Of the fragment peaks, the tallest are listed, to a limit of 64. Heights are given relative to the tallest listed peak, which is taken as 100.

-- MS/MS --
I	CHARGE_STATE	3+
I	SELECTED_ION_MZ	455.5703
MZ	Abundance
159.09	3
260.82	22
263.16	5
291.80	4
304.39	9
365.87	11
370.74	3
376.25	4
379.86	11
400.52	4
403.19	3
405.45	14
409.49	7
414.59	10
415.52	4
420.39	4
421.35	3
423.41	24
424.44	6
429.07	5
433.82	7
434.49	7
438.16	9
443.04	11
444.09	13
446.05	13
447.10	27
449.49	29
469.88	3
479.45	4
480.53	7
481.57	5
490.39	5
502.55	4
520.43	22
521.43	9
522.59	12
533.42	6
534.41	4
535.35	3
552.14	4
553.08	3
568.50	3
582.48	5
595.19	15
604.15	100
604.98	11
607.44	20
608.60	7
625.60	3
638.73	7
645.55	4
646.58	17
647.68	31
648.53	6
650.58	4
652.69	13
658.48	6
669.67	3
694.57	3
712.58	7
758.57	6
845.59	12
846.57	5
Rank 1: ASYSHVLSPFTR (firm)
Share of listed intensity explained: 50%; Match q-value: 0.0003; Stretches of unproven order: S4-V6, F10-R12
Interpreted peaks:
b2: 159.09
y4 2+: 260.82
y5 2+ or b3-H2O: 304.39
b7 2+: 379.86
y3-H2O: 405.45
b8-H2O 2+: 414.59
y3: 423.41
y3 isotope: 424.44
y4: 520.43
y4 isotope: 521.43
y9 2+: 522.59
y10 2+: 604.15
y5: 607.44
y5 isotope: 608.60
b6: 645.55
y11 2+: 647.68
b7: 758.57
b8: 845.59
b8 isotope: 846.57

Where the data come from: The specimen is from Selaginella moellendorffii. Recorded for this sample: run type: fraction series; material: green tissue; extract: native protein extract, size exclusion chromatography; fraction: SEC fraction 06. The protease here was trypsin. Measured on Orbitrap Fusion Lumos. Fragment masses are of low resolution, good to about 0.5 m/z.